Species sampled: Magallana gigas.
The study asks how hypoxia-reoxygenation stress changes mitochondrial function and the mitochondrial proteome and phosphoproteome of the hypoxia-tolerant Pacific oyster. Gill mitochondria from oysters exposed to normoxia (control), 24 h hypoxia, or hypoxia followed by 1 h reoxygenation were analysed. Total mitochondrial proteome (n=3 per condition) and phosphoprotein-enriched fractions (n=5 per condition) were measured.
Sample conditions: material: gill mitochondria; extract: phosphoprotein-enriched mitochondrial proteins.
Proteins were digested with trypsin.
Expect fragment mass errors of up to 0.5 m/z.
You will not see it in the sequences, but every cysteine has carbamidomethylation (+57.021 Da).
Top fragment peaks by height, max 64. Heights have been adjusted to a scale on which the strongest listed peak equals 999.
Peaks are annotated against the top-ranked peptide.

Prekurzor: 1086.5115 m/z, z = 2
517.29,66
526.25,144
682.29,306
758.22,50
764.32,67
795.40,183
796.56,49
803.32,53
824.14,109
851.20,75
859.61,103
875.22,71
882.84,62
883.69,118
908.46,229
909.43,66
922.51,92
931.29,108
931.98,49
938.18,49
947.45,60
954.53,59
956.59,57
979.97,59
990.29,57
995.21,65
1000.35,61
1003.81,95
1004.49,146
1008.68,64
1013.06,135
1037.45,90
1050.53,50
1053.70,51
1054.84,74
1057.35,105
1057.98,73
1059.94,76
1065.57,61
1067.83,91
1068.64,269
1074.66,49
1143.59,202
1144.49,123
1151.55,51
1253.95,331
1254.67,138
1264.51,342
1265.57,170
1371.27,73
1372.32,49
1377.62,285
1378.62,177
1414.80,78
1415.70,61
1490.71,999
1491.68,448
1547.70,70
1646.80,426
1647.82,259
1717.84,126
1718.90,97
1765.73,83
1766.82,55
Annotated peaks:
526.25 y(5)
682.29 y(7)
764.32 b(6)
795.40 y(8)
796.56 y(8)+i
824.14 b(15)(2+)
859.61 b(16)(2+)
908.46 y(9) or b(8)
1013.06 b(19)(2+)
1037.45 b(9)
1151.55 b(10)
1264.51 b(11) or y(12)
1377.62 b(12)
1378.62 b(12)+i
1490.71 b(13)
1491.68 b(13)+i
1547.70 b(14)
1646.80 b(15)
1647.82 b(15)+i
1717.84 b(16)
1718.90 b(16)+i
1765.73 y(17)
1766.82 y(17)+i
Match: SYRPMESGENILIGVAGSYE [probable, 90%]
Modifications: none | Elemental formula: C94H146N24O33S | Share of listed intensity explained: 57% | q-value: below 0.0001 | Observed mass: 2171.008 Da